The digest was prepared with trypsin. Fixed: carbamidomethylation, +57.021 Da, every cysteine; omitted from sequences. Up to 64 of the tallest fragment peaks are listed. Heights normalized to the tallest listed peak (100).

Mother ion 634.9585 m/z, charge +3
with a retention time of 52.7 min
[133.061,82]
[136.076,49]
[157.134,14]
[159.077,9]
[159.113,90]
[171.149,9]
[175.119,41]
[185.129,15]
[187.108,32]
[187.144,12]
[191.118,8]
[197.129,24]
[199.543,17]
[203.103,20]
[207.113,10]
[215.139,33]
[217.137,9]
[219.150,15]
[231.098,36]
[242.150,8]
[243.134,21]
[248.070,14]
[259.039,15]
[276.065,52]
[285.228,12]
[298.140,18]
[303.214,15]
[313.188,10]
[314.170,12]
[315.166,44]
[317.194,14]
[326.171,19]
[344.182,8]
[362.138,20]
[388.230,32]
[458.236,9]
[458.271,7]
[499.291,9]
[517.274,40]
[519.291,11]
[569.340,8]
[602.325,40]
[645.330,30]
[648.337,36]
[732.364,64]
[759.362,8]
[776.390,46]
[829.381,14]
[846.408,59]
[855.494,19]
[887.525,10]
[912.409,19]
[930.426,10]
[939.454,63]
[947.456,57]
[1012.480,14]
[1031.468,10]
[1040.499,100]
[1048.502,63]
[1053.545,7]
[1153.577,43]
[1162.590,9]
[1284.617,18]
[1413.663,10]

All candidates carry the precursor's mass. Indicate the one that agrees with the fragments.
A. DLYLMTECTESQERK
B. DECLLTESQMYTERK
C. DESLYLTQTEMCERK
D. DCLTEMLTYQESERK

Option: D; peptide: DCLTEMLTYQESERK.

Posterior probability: 99%
Interpreted peaks: 1040.499 (y(8)+), 939.454 (y(7)+), 276.065 (b(2)+), 136.076 (Y immonium), 776.390 (y(6)+), 1153.577 (y(9)+), 648.337 (y(5)+), 362.138 (internal TEM), 326.171 (internal LTE-H2O), 1284.617 (y(10)+), 303.214 (y(2)+), 248.070 (a(2)+), 519.291 (y(4)+), 1413.663 (y(11)+), 759.362 (y(6)-NH3+), 344.182 (internal LTE)
Likely interfering peptide: SVQLAIEITTNSQEAAAR (3+, m/z 634.67): 175.119 (y(1)+), 187.108 (b(2)+), 315.166 (b(3)+), 317.194 (y(3)+), 388.230 (y(4)+), 499.291 (b(5)+), 517.274 (y(5)+), 645.330 (y(6)+), 732.364 (y(7)+), 846.408 (y(8)+), 947.456 (y(9)+), 1048.502 (y(10)+)